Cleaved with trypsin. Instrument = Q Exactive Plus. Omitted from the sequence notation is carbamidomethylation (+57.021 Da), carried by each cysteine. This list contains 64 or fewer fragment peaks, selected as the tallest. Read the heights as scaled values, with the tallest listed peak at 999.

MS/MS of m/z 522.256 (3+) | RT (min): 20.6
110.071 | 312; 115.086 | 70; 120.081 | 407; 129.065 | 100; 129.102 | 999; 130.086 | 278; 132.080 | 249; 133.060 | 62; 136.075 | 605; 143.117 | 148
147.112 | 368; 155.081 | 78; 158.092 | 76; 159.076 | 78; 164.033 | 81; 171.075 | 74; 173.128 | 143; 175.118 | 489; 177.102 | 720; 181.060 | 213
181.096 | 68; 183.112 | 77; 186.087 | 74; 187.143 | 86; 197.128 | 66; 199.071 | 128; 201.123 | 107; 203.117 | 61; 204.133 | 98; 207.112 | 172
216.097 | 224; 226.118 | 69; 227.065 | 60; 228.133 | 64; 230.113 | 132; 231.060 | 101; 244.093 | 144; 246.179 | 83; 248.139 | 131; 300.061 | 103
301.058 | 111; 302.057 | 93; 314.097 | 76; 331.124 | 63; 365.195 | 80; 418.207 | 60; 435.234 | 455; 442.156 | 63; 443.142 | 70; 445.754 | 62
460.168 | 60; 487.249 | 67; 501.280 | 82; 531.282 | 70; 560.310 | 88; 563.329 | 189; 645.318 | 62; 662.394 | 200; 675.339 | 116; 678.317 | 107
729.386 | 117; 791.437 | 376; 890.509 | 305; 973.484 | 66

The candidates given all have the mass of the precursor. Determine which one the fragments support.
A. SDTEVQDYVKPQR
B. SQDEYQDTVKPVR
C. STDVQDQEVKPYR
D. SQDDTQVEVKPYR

Choice D, SQDDTQVEVKPYR.

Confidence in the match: secure, 99%
Peaks accounted for: imm. Y = 136.08; y1 = 175.12; y3 = 435.23; y6 = 791.44; y7 = 890.51; b2 = 216.10; y5 = 662.39; y4 = 563.33; b2-NH3 = 199.07; y11²⁺ = 675.34; y9²⁺ = 560.31; b3-NH3 = 314.10; y1-NH3 = 158.09; b3 = 331.12; y7²⁺ = 445.75; y3-NH3 = 418.21; int(QDDT) = 460.17